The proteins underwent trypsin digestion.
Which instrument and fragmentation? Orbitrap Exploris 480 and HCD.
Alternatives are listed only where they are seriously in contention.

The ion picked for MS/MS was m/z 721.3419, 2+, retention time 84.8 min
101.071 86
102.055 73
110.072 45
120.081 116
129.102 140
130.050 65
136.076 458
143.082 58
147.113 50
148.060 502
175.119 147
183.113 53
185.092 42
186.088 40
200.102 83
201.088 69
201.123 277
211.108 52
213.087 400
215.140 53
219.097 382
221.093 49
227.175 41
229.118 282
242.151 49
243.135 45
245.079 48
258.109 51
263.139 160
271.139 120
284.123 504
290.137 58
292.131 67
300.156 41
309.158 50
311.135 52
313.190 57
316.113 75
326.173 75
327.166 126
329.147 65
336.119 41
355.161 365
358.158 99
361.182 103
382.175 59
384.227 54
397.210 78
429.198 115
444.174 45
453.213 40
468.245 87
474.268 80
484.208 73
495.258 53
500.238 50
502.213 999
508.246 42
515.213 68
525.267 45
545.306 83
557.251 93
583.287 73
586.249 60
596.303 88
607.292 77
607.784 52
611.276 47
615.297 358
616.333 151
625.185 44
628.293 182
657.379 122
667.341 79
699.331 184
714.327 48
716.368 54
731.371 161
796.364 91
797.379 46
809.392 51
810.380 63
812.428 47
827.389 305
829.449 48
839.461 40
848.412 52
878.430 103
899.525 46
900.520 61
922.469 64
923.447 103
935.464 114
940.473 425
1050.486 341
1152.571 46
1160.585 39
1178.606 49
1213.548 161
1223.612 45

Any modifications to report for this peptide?
The answer is no.

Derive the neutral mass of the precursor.
1440.669 Da. Working: subtract the proton mass 1.00728 from the m/z, then multiply by 2.

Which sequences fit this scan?
LDEAQAAQLPDAAE [firm, 99%]

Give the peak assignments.
ion	m/z
immonium Q	101.071
immonium E	102.055
y1-H2O	130.050
int AA	143.082
y1	148.060
int PD-CO	185.092
int AQ	200.102
y2-H2O	201.088
a2	201.123
b2-H2O	211.108
int PD	213.087
y2	219.097
b2	229.118
int QL	242.151
int DE	245.079
int DAA	258.109
int AQA	271.139
int PDA	284.123
y3	290.137
int EAQ-H2O	311.135
int DEA	316.113
int LPD	326.173
int EAQ	329.147
int PDAA	355.161
b3	358.158
int AAQL	384.227
int LPDA	397.210
b4	429.198
int DEAQ	444.174
y5-H2O	484.208
y5	502.213
b5	557.251
y6	615.297
b6	628.293
b7	699.331
b8	827.389
b9-H2O	922.469
b9-NH3	923.447
b9	940.473
Another precursor seems to contribute: EVYDGFDAAIGER, 2+, precursor 721.33. Ions: y1 175.119, y3 361.182, y4 474.268, y5 545.306, y7 731.371, y8 878.430, y10 1050.486, y11 1213.548